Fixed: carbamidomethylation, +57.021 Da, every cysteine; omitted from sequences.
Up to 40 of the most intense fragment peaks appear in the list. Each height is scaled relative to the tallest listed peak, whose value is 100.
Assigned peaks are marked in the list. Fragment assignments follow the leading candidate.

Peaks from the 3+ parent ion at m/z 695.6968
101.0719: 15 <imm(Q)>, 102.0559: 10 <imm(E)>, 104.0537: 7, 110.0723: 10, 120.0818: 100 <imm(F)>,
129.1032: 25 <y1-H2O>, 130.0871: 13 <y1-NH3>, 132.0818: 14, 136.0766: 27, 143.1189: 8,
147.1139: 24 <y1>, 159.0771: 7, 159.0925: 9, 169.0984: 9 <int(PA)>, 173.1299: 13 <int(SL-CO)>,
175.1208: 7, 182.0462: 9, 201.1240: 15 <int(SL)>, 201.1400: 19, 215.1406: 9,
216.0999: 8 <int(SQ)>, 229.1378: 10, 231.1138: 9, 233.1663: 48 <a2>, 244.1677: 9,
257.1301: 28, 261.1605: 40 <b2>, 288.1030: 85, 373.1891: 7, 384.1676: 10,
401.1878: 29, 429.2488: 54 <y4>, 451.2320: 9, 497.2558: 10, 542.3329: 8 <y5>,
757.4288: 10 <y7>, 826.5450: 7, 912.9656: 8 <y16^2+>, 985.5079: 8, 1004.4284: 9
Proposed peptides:
- LFVENFENSLLSQIPANK, carrying a sodium ion in place of a proton (+21.982 Da) at an undetermined site - 40%

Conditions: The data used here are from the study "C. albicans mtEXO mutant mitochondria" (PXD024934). In terms of species, the sample is from Candida albicans. Conditions of this sample: material: isolated mitochondria; extract: FASP trypsin digest. Protease: trypsin. The fragmentation method was HCD, and the measurements were made on LTQ Orbitrap Elite.